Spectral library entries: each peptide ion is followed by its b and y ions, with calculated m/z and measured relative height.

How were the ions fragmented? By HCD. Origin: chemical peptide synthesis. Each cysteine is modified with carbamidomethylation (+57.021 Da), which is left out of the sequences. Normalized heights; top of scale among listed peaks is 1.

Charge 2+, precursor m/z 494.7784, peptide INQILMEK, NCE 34
147.113(0.51) = y1; 228.134(0.40) = b2; 276.155(0.41) = y2; 356.193(0.56) = b3; 407.196(0.85) = y3; 469.277(0.24) = b4; 520.280(1.00) = y4; 633.364(0.52) = y5; 761.423(0.52) = y6; 875.466(0.77) = y7

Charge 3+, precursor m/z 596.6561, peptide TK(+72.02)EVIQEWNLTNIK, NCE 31
147.113(0.26) = y1; 260.197(0.15) = y2; 302.171(0.36) = b2; 322.187(0.01) = b5++; 374.240(0.19) = y3; 386.216(0.12) = b6++; 431.214(0.72) = b3; 444.751(0.01) = y7++; 450.737(0.01) = b7++; 475.287(0.57) = y4;
509.272(0.01) = y8++; 530.282(1.00) = b4; 543.777(0.01) = b8++; 573.301(0.03) = y9++; 588.372(0.44) = y5; 643.366(0.37) = b5; 679.377(0.03) = y11++; 702.414(0.70) = y6; 743.899(0.02) = y12++; 771.425(0.13) = b6;
888.494(0.36) = y7; 900.467(0.16) = b7; 1017.536(0.15) = y8; 1145.595(0.01) = y9; 1200.589(0.01) = b9

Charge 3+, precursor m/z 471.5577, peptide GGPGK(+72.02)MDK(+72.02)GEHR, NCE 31
115.050(0.32) = b2; 156.593(0.13) = y2++; 175.119(0.86) = y1; 212.103(0.17) = b3; 249.625(0.08) = y4++; 269.124(0.06) = b4; 312.178(0.37) = y2; 349.683(0.48) = y5++; 407.196(0.21) = y6++; 441.220(0.24) = y3;
469.241(0.06) = b5; 472.716(0.33) = y7++; 498.242(0.73) = y4; 572.774(0.28) = y8++; 600.281(0.02) = b6; 601.285(1.00) = y9++; 649.812(0.44) = y10++; 698.358(0.25) = y5; 715.308(0.01) = b7; 813.385(0.25) = y6;
915.424(0.01) = b8; 944.425(0.19) = y7; 1144.542(0.01) = y8; 1201.563(0.02) = y9; 1298.616(0.02) = y10

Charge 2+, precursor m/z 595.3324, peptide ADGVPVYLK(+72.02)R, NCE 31
175.119(0.10) = y1; 187.071(0.11) = b2; 244.093(0.41) = b3; 343.161(0.04) = b4; 375.235(0.04) = y2; 375.729(0.01) = y5++; 424.255(0.20) = y6++; 440.214(0.01) = b5; 473.790(0.01) = y7++; 488.319(0.05) = y3;
508.277(0.01) = b9++; 651.382(0.21) = y4; 750.451(0.06) = y5; 847.504(1.00) = y6; 1003.594(0.02) = y8

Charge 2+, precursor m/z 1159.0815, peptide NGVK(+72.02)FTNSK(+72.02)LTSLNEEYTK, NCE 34
136.074(0.28) = immonium Y; 147.113(0.42) = y1; 172.072(0.47) = b2; 248.160(0.18) = y2; 271.140(1.00) = b3; 411.224(0.32) = y3; 471.256(0.25) = b4; 540.266(0.36) = y4; 669.309(0.18) = y5; 783.352(0.47) = y6;
896.436(0.49) = y7; 983.468(0.70) = y8; 1084.516(0.59) = y9; 1197.600(0.42) = y10; 1397.716(0.29) = y11; 1484.748(0.42) = y12; 1699.839(0.28) = y14

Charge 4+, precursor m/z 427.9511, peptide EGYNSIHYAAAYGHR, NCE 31
156.593(0.10) = y2++; 175.119(0.28) = y1; 185.103(0.17) = y3++; 187.071(0.03) = b2; 266.635(0.42) = y4++; 302.154(0.16) = y5++; 312.178(0.16) = y2; 337.672(0.08) = y6++; 349.170(0.20) = y9+++; 369.199(1.00) = y3;
386.865(0.04) = y10+++; 415.876(0.10) = y11+++; 453.890(0.06) = y12+++; 454.722(0.10) = y8++; 508.244(0.01) = y13+++; 518.230(0.01) = b9++; 523.252(0.32) = y9++; 532.263(0.60) = y4; 551.210(0.01) = b5; 579.794(0.01) = y10++;
603.300(0.30) = y5; 623.310(0.07) = y11++; 674.337(0.17) = y6; 680.331(0.07) = y12++; 745.374(0.14) = y7; 801.353(0.01) = b7; 908.437(0.15) = y8; 1045.496(0.02) = y9; 1106.490(0.01) = b10

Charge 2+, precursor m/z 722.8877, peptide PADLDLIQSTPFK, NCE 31
147.113(0.21) = y1; 169.097(0.32) = b2; 284.124(1.00) = b3; 294.181(0.10) = y2; 354.190(0.01) = y6++; 391.234(0.60) = y3; 397.208(0.13) = b4; 467.274(0.04) = y8++; 492.282(0.12) = y4; 512.235(0.38) = b5;
579.314(0.23) = y5; 581.329(0.01) = y10++; 625.319(0.14) = b6; 707.372(0.25) = y6; 738.403(0.10) = b7; 820.456(0.18) = y7; 866.462(0.04) = b8; 933.540(0.27) = y8; 953.494(0.03) = b9; 1048.567(0.27) = y9;
1161.651(0.12) = y10; 1276.678(0.33) = y11; 1347.715(0.14) = y12

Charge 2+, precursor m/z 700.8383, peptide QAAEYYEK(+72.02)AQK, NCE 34
136.074(1.00) = immonium Y; 147.113(0.66) = y1; 200.103(0.20) = b2; 271.140(0.11) = b3; 275.171(0.12) = y2; 346.208(0.17) = y3; 400.183(0.04) = b4; 546.325(0.23) = y4; 675.367(0.24) = y5; 838.430(0.42) = y6;
1001.494(0.44) = y7; 1130.536(0.13) = y8; 1201.573(0.24) = y9; 1272.611(0.09) = y10

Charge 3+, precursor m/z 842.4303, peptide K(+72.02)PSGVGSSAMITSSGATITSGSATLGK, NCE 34
147.113(1.00) = y1; 298.176(0.10) = b2; 317.218(0.24) = y3; 418.266(0.27) = y4; 442.230(0.10) = b4; 541.298(0.07) = b5; 633.357(0.14) = y7; 975.478(0.09) = b21++; 1018.994(0.20) = b22++; 1054.512(0.63) = b23++;
1105.036(0.47) = b24++; 1163.084(0.37) = y26++; 1190.089(0.19) = b26++

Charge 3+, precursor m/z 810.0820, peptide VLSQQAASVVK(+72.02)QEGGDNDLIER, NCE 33
175.119(0.22) = y1; 213.160(0.10) = b2; 300.192(0.15) = b3; 304.162(0.22) = y2; 417.246(0.17) = y3; 428.250(0.10) = b4; 530.330(0.24) = y4; 556.309(0.08) = b5; 627.346(0.08) = b6; 645.357(0.06) = y5;
698.383(0.08) = b7; 723.347(0.05) = y12++; 759.400(0.26) = y6; 785.415(0.08) = b8; 874.427(0.08) = y7; 884.484(0.11) = b9; 931.448(0.21) = y8; 983.552(0.09) = b10; 988.469(1.00) = y9; 1117.512(0.60) = y10;
1245.571(0.31) = y11; 1445.687(0.16) = y12; 1544.755(0.05) = y13

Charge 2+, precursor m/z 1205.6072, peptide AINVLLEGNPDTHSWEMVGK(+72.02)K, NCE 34
147.113(0.09) = y1; 185.128(0.22) = b2; 299.171(1.00) = b3; 347.229(0.13) = y2; 398.240(0.68) = b4; 404.250(0.36) = y3; 503.319(0.12) = y4; 511.324(0.25) = b5; 624.408(0.05) = b6; 634.359(0.11) = y5;
743.853(0.05) = y12++; 763.402(0.06) = y6; 829.386(0.03) = y14++; 949.481(0.13) = y7; 1036.513(0.24) = y8; 1173.572(0.13) = y9; 1274.620(0.14) = y10; 1389.647(0.04) = y11; 1486.699(0.30) = y12; 1657.764(0.11) = y14;
1786.807(0.06) = y15; 1899.891(0.07) = y16

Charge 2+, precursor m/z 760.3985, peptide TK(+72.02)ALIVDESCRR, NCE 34
175.119(0.57) = y1; 302.171(0.54) = b2; 373.208(1.00) = b3; 486.292(0.49) = b4; 599.376(0.14) = b5; 698.445(0.06) = b6; 813.472(0.08) = b7

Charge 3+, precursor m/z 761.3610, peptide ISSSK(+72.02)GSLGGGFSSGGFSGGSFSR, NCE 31
175.119(0.79) = y1; 201.123(0.31) = b2; 262.151(0.16) = y2; 288.155(0.11) = b3; 409.219(0.08) = y3; 422.701(0.04) = y8++; 445.235(0.18) = b9++; 502.256(0.90) = b11++; 553.273(0.21) = y5; 575.304(0.08) = b5;
610.294(0.66) = y6; 619.307(0.15) = b13++; 697.326(1.00) = y7; 719.357(0.02) = b7; 719.844(0.08) = b16++; 782.363(0.02) = y17++; 832.441(0.13) = b8; 844.395(0.17) = y8; 901.416(0.19) = y9; 937.432(0.06) = b21++;
946.484(0.04) = b10; 958.438(0.40) = y10; 1010.966(0.02) = b22++; 1045.470(0.23) = y11; 1054.482(0.02) = b23++; 1132.502(0.20) = y12; 1150.574(0.03) = b12; 1237.606(0.01) = b13; 1279.570(0.02) = y13; 1393.613(0.04) = y15;
1438.681(0.02) = b16